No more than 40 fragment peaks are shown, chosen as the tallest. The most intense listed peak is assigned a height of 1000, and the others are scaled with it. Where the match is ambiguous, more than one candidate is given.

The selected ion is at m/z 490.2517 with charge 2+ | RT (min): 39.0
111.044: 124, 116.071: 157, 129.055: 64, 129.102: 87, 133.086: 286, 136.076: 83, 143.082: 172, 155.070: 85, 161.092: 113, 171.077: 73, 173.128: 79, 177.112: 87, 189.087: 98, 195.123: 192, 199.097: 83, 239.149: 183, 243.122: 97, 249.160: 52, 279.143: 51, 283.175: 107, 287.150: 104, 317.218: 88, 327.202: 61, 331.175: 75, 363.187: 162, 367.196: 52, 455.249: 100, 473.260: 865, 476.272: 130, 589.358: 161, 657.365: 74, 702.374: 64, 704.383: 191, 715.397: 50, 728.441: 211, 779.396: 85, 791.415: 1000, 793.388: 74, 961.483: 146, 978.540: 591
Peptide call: STSDILSEK
Confidence: firm
PTMs: none | Formula: C40H70N10O18 | Monoisotopic mass: 978.4870 Da | Explained intensity: 31% | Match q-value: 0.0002 | Taxon: Homo sapiens | Residues the ladder does not order: S1-T2, S7-K9
Peaks accounted for: 129.102 y1-H2O+; 161.092 a2+; 171.077 b2-H2O+; 189.087 b2+; 363.187 y3+; 476.272 y4+; 589.358 y5+; 704.383 y6+; 791.415 y7+

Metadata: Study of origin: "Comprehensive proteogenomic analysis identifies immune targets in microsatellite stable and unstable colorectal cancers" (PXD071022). Sample species: Homo sapiens. Sample conditions: material: primary tumor tissue (colon); clinical group: gastrointestinal stromal tumor; extract: HLA class I peptides (W6/32 immunoprecipitation). Digestion enzyme: none used. Data acquired on Orbitrap Ascend.